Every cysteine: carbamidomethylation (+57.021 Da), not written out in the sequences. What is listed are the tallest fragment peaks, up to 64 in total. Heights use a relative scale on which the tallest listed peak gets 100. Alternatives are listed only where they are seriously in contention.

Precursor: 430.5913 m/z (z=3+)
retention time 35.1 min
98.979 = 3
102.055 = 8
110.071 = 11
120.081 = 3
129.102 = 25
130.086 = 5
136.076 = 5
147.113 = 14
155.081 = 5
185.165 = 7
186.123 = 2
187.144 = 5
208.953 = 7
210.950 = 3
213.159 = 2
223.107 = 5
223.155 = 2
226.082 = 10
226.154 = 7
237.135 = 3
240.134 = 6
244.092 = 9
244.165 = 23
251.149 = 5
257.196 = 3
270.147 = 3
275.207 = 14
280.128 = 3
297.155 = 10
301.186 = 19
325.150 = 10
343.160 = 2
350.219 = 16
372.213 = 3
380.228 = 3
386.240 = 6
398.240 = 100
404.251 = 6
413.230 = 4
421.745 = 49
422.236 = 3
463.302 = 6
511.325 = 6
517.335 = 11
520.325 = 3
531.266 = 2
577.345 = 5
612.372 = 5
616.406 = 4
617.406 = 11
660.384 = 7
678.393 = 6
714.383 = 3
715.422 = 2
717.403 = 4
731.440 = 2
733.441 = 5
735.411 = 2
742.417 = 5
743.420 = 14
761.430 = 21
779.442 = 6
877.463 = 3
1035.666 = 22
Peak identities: {"147.113": "y1 +K", "244.165": "y2 +P", "301.186": "y3 +G", "398.240": "y4 +P", "511.325": "y5 +I", "612.372": "y6 +T", "213.159": "b2 +LV", "350.219": "b3 +H", "463.302": "b4 +L", "520.325": "b5 +G", "577.345": "b6 +G", "678.393": "b7 +T", "779.442": "b8 +T", "129.102": "y1-H2O", "130.086": "y1-NH3", "226.154": "y2-H2O", "380.228": "y4-H2O", "660.384": "b7-H2O", "761.430": "b8-H2O", "185.165": "a2", "155.081": "int PG", "223.155": "int HL-CO", "237.135": "int VH", "251.149": "int HL", "110.071": "immonium H"}
Possible peptides:
#1 LVHLGGTTIPGPK 0.99
Calculated mass: 1288.7503 Da
Mass error: +1.4 ppm
Explained intensity: 53%
Bond coverage: 11 of 12
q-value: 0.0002
Species: Sordaria macrospora
Cleavage: one end was not made by the enzyme
Residues whose order the peaks leave open: L1-V2

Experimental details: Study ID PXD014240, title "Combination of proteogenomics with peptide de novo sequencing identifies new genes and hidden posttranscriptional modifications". Species: Sordaria macrospora. Conditions of this sample: strain: R19027 (wild type); genotype: wild type; genome: PRJNA391581; material: mycelium; time: 7 days; medium: BMM liquid medium; method: trypsin digestion, pH 8. Digestion enzyme: trypsin.